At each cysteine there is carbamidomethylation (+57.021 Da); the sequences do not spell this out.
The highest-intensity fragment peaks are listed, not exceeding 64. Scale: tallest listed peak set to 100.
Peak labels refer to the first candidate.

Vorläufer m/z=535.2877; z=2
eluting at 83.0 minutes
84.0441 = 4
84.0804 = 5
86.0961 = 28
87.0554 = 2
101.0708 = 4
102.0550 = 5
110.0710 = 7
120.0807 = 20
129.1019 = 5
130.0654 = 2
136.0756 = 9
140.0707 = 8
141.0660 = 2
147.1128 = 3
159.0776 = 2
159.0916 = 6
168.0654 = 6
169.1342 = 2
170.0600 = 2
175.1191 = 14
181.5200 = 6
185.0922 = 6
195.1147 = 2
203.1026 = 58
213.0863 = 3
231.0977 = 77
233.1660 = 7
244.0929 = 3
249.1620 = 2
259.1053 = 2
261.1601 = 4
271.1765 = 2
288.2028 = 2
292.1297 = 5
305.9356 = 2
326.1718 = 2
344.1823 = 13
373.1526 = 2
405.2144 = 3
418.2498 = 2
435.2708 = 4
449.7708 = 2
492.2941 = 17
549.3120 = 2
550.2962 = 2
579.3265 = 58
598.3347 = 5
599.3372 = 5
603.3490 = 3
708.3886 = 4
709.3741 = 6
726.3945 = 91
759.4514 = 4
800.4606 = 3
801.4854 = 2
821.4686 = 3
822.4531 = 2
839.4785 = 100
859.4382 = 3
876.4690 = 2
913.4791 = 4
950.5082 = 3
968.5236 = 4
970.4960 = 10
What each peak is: imm. E-18 = 84.0441; imm. L/I = 86.0961; imm. E = 102.0550; imm. F = 120.0807; y1 = 175.1191; a2 = 203.1026; b2-18 = 213.0863; b2 = 231.0977; internal-LF-28 = 233.1660; internal-LF = 261.1601; y2-17 = 271.1765; y2 = 288.2028; internal-FSG = 292.1297; b3-18 = 326.1718; b3 = 344.1823; internal-LFSG = 405.2144; y3-17 = 418.2498; y3 = 435.2708; y4 = 492.2941; y5 = 579.3265; y6-18 = 708.3886; y6-17 = 709.3741; y6 = 726.3945; y7-18 = 821.4686; y7-17 = 822.4531; y7 = 839.4785; y8-18 = 950.5082; y8 = 968.5236
Peptide call: TELFSGFLR
Confidence: confident, 99%
Molecular formula: C50H76N12O14 | Theoretical neutral mass: 1068.5604 Da | Mass error: +0.4 ppm | Matched intensity: 80% | Bonds covered: 8 of 8 | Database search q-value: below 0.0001 | From protein: Uncharacterized protein (TGME49_320160, S8GSI0) | Location: 967-975 | Observed mass: 1068.561 Da

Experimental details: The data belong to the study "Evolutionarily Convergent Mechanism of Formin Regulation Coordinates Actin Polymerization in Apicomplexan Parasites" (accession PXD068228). Species: Toxoplasma gondii ME49. Sample details: strain: ME49; extract: in-gel tryptic digest. enzyme=trypsin. Which instrument? Orbitrap Eclipse.